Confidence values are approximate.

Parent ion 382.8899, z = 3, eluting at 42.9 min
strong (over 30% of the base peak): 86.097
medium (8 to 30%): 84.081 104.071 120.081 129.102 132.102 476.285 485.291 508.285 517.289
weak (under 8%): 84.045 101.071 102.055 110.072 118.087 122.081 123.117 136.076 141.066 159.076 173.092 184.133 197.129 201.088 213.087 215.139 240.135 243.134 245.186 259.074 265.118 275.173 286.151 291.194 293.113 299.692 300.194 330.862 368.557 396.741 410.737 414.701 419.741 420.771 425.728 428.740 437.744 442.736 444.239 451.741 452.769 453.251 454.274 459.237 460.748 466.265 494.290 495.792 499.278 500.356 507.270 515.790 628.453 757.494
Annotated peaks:
132.102: y1
245.186: y2
500.356: y4
628.453: y5
757.494: y6
452.769: y7++
517.289: y8++
243.134: b2
451.741: b7++
508.285: b8++
420.771: y7-CH4SO++
485.291: y8-CH4SO++
442.736: b7-H2O++
499.278: b8-H2O++
215.139: a2
84.045: imm. E-H2O
84.081: imm. K-NH3
86.097: imm. L/I
102.055: imm. E
Candidates:
  IEM[+15.9949]EKRVIL | 0.99
Modifications: oxidation on M3 | Molecular formula: C50H91N13O15S | Theoretical neutral mass: 1145.6478 Da | Share of listed intensity explained: 59% | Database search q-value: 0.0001 | From protein: Caspase-8 (CASP8, Q14790) | Location: 144-152 | Species: Homo sapiens | Neutral mass: 1145.648 Da | Stretches of unproven order: R6-V7

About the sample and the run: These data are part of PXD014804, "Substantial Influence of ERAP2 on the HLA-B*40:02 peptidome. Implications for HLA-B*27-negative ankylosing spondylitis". The analysed material came from Homo sapiens. Sample details: strain: HMy2.C1R transfected with HLA-B*40:02; material: B lymphoblastoid cells; extract: HLA class I-bound peptides (W6/32 immunoaffinity, acid elution). The peptides were not produced by a protease digestion step. Mass spectrometer Q Exactive, fragmentation HCD.